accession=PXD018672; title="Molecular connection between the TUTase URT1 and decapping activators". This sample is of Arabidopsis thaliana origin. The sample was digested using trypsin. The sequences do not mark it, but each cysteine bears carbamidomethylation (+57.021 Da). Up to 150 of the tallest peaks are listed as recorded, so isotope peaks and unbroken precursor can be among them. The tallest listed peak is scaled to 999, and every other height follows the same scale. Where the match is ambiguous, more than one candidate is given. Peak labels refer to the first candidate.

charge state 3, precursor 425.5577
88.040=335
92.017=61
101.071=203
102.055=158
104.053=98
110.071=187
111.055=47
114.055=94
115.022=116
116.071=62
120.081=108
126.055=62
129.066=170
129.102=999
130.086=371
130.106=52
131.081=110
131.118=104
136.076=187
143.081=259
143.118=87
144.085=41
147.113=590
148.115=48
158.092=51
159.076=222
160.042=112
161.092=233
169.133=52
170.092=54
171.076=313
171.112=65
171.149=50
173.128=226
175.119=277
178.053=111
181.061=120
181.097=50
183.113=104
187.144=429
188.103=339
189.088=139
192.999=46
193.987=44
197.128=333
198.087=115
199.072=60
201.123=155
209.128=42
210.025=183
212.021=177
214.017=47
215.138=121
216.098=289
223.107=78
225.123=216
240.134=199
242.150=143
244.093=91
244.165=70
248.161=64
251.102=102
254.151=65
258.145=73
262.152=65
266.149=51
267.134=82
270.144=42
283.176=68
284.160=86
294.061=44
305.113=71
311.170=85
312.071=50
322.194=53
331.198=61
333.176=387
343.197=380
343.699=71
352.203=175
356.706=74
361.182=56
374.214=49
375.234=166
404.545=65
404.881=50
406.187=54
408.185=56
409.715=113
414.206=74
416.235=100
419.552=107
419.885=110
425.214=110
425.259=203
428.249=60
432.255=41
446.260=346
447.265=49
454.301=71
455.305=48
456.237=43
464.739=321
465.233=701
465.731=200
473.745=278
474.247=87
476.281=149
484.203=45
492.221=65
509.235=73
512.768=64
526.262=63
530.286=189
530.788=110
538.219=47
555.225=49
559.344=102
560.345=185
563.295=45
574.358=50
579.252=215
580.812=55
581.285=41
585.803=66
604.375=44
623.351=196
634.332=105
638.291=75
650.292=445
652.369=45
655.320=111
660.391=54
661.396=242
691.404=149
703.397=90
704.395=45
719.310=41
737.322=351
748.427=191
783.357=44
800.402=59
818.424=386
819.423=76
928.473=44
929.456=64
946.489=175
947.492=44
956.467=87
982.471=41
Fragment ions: 147.113 (y_1 +K); 333.176 (y_3 +GE); 446.260 (y_4 +I); 574.358 (y_5 +K); 703.397 (y_6 +E); 352.203 (y_6^2); 818.424 (y_7 +D); 409.715 (y_7^2); 946.489 (y_8 +Q); 473.745 (y_8^2); 530.286 (y_9^2 +I); 580.812 (y_10^2 +T); 216.098 (b_2 +NT); 129.102 (y_1-18); 130.086 (y_1-17); 258.145 (y_2-18); 428.249 (y_4-18); 343.197 (y_6-18^2); 928.473 (y_8-18); 929.456 (y_8-17); 464.739 (y_8-18^2); 465.233 (y_8-17^2); 198.087 (b_2-18); 199.072 (b_2-17); 311.170 (b_3-18); 188.103 (a_2); 419.552 (parent-18^3); 419.885 (parent-17^3); 88.040 (imm D); 101.071 (imm Q); 102.055 (imm E); 130.106 (y_1-18 13C); 148.115 (y_1 13C); 343.699 (y_6-18^2 13C); 447.265 (y_4 13C); 465.731 (y_8-17^2 13C); 474.247 (y_8^2 13C); 530.788 (y_9^2 13C); 704.395 (y_6 13C); 819.423 (y_7 13C); 947.492 (y_8 13C)
Candidate peptides:
1. NTIQDEKIGEK (very strong, 99%)
Mods: none; Monoisotopic mass: 1273.6514 Da; Mass error: -0.1 ppm; Bond coverage: 9 of 10; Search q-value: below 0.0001; Residues whose order the peaks leave open: G9-E10